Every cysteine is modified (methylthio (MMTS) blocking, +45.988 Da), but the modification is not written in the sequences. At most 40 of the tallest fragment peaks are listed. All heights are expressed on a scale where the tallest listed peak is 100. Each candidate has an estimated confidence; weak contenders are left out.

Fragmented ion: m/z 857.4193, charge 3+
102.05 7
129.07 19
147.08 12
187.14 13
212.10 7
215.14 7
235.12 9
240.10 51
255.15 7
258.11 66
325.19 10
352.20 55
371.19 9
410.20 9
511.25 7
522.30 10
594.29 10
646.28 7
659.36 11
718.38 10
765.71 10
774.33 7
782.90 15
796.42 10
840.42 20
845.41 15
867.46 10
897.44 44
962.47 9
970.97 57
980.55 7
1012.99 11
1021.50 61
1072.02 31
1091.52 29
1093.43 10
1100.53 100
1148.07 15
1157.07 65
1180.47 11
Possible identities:
* EQLGTTFNDEAQQQLAHHGLPHV, almost certain
Mods: none
Elemental formula: C111H168N34O37
Bond coverage: 16 of 22
Protein: GLOBIN domain-containing protein (HPBE_LOCUS8958, A0A183FNA3)
Observed mass: 2569.236 Da
Assignments: 102.05: a1, 235.12: internal PH, 240.10: b2-H2O, 255.15: y2, 258.11: b2, 352.20: y3, 371.19: b3, 410.20: b4-H2O, 511.25: b5-H2O, 522.30: y5, 659.36: y6, 718.38: y13^2, 782.90: y14^2, 796.42: y7, 840.42: y15^2, 867.46: y8, 897.44: y16^2, 962.47: y17-NH3^2, 970.97: y17^2, 980.55: y9, 1012.99: y18-NH3^2, 1021.50: y18^2, 1072.02: y19^2, 1091.52: y20-H2O^2, 1100.53: y20^2, 1148.07: y21-H2O^2, 1157.07: y21^2

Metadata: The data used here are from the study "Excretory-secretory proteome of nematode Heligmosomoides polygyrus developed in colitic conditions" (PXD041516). The sample was prepared from Heligmosomoides polygyrus bakeri. The study compares the excretory-secretory proteins of Heligmosomoides polygyrus bakeri fourth-stage larvae, males and females, that developed in mice with dextran sulphate sodium-induced colitis or in untreated control mice. Larvae were collected six days after infection, cultured by sex, and their secreted proteins identified by LC-MS/MS. Digest: trypsin. Analysis was carried out on LTQ Orbitrap Elite.